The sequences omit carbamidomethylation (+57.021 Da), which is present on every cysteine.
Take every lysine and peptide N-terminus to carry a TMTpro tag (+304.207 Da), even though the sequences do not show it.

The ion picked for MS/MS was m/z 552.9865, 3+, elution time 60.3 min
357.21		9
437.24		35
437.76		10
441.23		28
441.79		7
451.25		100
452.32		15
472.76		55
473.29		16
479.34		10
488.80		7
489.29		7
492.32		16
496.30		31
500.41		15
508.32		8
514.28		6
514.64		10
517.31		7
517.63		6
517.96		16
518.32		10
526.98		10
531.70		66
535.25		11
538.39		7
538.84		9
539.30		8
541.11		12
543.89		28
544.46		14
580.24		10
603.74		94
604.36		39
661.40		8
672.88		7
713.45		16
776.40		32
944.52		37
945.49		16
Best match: DVAADPAYVK 90%
Molecular formula: C63[13C]14H123N13[15N]4O22
Matched intensity: 52%
Cleavages seen: 5 of 9
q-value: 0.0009
Fragment ions:
357.21,y3^2
437.24,b6^2
441.23,y5^2
451.25,y1
452.32,y1 13C
472.76,b7^2
603.74,b9^2
661.40,b4
713.45,y3
776.40,b5
944.52,b7
945.49,b7 13C

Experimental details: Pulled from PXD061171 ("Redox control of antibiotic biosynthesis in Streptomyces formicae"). The material is from Streptomyces formicae. Experimental condition: material: whole-cell biomass; medium: SFM agar; time: 5 days growth. Proteins were proteolysed with trypsin. The fragmentation method was CID, and the measurements were made on Orbitrap Eclipse. Fragment m/z values are accurate only to about 0.5.